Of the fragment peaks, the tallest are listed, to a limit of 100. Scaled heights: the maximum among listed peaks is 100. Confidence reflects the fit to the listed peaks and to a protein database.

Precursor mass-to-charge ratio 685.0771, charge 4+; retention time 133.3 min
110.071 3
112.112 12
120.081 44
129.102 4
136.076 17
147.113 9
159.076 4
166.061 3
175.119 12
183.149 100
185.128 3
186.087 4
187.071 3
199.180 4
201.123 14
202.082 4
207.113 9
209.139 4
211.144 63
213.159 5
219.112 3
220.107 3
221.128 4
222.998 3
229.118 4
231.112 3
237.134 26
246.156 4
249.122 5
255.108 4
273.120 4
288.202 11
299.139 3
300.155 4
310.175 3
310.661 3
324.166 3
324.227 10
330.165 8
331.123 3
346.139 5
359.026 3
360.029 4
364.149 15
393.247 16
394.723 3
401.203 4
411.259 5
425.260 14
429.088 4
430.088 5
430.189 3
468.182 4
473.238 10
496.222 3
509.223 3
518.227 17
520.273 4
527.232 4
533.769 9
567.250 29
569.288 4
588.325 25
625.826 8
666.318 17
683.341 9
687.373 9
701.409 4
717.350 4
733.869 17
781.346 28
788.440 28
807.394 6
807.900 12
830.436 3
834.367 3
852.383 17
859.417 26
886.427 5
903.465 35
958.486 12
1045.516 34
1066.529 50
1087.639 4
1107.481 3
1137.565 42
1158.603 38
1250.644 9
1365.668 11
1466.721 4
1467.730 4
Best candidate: VHSNEVDANSAFTDLAYDSIYHLR (near certain)
Calculated monoisotopic mass: 2736.2780 Da
Error: +0.5 ppm
Intensity explained: 59%
Cleavages seen: 21 of 23
Precursor neutral mass: 2736.279 Da
Residues the ladder does not order: V1-H2, N4-E5
Fragment assignments: {"y8+": 1066.53, "immonium F": 120.08, "y9+": 1137.57, "y7+": 903.47, "b5+": 567.25, "b7+": 781.35, "y6+": 788.44, "b2+": 237.13, "y4+": 588.33, "b6+": 666.32, "y12++": 733.87, "b8+": 852.38, "immonium Y": 136.08, "b10-H2O++": 518.23, "internal FTD": 364.15, "y3+": 425.26, "internal SI": 201.12, "y1+": 175.12, "y2+": 288.20, "y11+": 1365.67, "y10+": 1250.64, "y8++": 533.77, "y11++": 683.34, "internal TDL": 330.17, "y10++": 625.83, "y13++": 807.39, "internal FTD-H2O": 346.14, "y15++": 886.43, "internal FT": 249.12, "y5+": 701.41, "internal SN": 202.08, "internal ANS": 273.12, "internal SA": 159.08, "internal EV": 229.12, "internal TDLA": 401.20, "y9++": 569.29, "internal HSNE": 468.18, "y12+ M+1": 1467.73, "a2+": 209.14, "internal DLA": 300.16, "internal FT-CO": 221.13, "y12+": 1466.72, "internal ANS-H2O": 255.11, "b10++": 527.23, "internal AN": 186.09, "b3+": 324.17, "internal SNE": 331.12, "internal DA": 187.07, "y6++": 394.72, "internal LA": 185.13, "internal FT-H2O": 231.11, "b8-H2O+": 834.37, "internal SNEV": 430.19, "internal AF": 219.11, "immonium H": 110.07}

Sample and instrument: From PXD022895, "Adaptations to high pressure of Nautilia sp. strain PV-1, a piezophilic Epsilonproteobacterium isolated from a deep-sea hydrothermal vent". Sample source (organism): Nautilia sp. PV-1. The sample: strain: PV-1; material: cells; genome: NZ_CP026530. Proteolysis: trypsin. Run on Q Exactive HF.